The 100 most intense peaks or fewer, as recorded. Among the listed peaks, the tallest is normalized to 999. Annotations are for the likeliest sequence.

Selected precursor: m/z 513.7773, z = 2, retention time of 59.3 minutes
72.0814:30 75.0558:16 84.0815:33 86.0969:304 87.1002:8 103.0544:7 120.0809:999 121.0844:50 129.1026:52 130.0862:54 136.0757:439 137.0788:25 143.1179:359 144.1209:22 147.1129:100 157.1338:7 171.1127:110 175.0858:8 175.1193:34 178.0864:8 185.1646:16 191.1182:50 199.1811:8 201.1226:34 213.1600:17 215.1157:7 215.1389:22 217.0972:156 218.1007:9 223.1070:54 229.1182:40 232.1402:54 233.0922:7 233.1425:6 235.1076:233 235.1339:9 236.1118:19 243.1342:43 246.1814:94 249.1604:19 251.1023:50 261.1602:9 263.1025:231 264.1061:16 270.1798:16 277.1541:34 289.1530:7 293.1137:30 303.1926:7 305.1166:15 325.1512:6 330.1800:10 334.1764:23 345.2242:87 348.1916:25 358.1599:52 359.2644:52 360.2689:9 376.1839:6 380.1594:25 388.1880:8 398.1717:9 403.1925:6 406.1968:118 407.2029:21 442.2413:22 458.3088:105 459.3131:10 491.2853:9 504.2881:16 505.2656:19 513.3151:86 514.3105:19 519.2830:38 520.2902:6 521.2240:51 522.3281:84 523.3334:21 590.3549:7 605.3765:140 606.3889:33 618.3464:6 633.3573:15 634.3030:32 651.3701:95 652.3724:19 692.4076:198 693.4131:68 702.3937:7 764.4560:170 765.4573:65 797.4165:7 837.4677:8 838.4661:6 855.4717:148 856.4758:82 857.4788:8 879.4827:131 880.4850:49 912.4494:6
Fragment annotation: 147.1129 (y1) | 246.1814 (y2) | 359.2644 (y3) | 522.3281 (y4) | 651.3701 (y5) | 764.4560 (y6) | 879.4827 (y7) | 263.1025 (b2) | 376.1839 (b3) | 129.1026 (y1-H2O) | 130.0862 (y1-NH3) | 633.3573 (y5-H2O) | 235.1076 (a2) | 348.1916 (a3) | 505.2656 (parent-NH3++) | 185.1646 (internal LV-CO) | 201.1226 (internal DL-CO) | 213.1600 (internal LV) | 215.1389 (internal LE-CO) | 229.1182 (internal DL) | 243.1342 (internal LE) | 249.1604 (internal YL-CO) | 277.1541 (internal YL) | 293.1137 (internal EY) | 358.1599 (internal DLE) | 388.1880 (internal LEY-H2O) | 406.1968 (internal LEY) | 519.2830 (internal LEYL) | 521.2240 (internal DLEY) | 72.0814 (immonium V) | 84.0815 (immonium K-NH3) | 86.0969 (immonium L/I) | 120.0809 (immonium F) | 136.0757 (immonium Y) | 87.1002 (immonium L/I M+1) | 121.0844 (immonium F M+1) | 137.0788 (immonium Y M+1) | 236.1118 (a2 M+1) | 264.1061 (b2 M+1) | 360.2689 (y3 M+1) | 407.2029 (internal LEY M+1) | 520.2902 (internal LEYL M+1) | 523.3334 (y4 M+1) | 652.3724 (y5 M+1) | 765.4573 (y6 M+1) | 880.4850 (y7 M+1)
Rank 1: FDLEYLVK
How sure: 99%
PTMs: none | Mass error: -3.2 ppm | Matched intensity: 64% | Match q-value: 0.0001 | Source protein: Troponin I (PSYICH_LOCUS2233, A0A9P0G8B0) | Organism: Psylliodes chrysocephalus | Precursor neutral mass: 1025.540 Da | Residues whose order the peaks leave open: none
Apparently also in the isolation window: GIYSFLIGR, charge 2, m/z 513.29; its peaks: 171.1127 (b2) | 175.1193 (y1) | 232.1402 (y2) | 334.1764 (b3) | 345.2242 (y3) | 458.3088 (y4) | 605.3765 (y5) | 692.4076 (y6) | 855.4717 (y7)

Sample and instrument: Sample: Psylliodes chrysocephalus. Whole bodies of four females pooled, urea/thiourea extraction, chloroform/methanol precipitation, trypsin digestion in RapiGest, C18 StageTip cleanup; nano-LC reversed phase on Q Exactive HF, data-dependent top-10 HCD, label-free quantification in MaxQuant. Recorded for this sample: material: whole body, adult females (pool of 4). The proteins had been digested by trypsin. Dissociation method: HCD.